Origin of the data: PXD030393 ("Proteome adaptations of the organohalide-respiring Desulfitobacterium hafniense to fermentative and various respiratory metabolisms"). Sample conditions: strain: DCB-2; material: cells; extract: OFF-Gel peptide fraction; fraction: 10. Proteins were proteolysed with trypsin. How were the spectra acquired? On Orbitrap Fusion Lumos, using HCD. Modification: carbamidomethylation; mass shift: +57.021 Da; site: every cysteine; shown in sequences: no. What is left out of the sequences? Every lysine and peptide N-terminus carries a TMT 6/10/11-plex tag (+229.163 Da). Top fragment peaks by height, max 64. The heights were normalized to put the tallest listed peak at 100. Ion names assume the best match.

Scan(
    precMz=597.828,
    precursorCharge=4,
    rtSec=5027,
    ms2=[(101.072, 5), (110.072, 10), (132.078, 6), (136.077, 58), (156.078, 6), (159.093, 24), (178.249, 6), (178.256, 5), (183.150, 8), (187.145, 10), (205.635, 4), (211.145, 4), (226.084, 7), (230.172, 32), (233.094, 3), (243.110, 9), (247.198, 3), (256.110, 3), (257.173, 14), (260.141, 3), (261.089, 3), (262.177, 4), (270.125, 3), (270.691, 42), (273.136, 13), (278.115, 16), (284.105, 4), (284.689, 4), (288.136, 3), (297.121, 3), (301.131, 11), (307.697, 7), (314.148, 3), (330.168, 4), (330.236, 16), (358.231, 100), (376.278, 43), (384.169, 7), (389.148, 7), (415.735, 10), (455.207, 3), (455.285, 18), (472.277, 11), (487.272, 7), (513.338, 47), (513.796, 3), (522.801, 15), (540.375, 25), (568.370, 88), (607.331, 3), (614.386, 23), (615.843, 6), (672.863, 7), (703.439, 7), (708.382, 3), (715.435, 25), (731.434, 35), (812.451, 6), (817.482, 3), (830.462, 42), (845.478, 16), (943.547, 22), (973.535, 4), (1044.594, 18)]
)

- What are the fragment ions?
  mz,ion
376.278,y_1 +K
513.338,y_2 +H
257.173,y_2^2+
614.386,y_3 +T
307.697,y_3^2+
715.435,y_4 +T
830.462,y_5 +D
415.735,y_5^2+
943.547,y_6 +I
472.277,y_6^2+
1044.594,y_7 +T
522.801,y_7^2+
615.843,y_8^2+ +W
672.863,y_9^2+ +N
708.382,y_10^2+ +A
358.231,b_1 +Q
455.285,b_2 +P
568.370,b_3 +I
731.434,b_4 +Y
845.478,b_5 +N
973.535,b_6 +Q
812.451,y_5-H2O
513.796,y_7-H2O^2+
607.331,y_8-NH3^2+
330.236,a_1
540.375,a_3
703.439,a_4
817.482,a_5
183.150,internal PI-CO
211.145,internal PI
243.110,internal NQ
260.141,internal WT-CO
270.125,internal WT-H2O
273.136,internal NW-CO
278.115,internal YN
288.136,internal WT
301.131,internal NW
314.148,internal NQA
330.168,internal TID
101.072,Imm-Q
110.072,Imm-H
136.077,Imm-Y
159.093,Imm-W
230.172,intact tag

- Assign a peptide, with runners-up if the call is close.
  - QPIYNQANWTIDTTHK [0.99]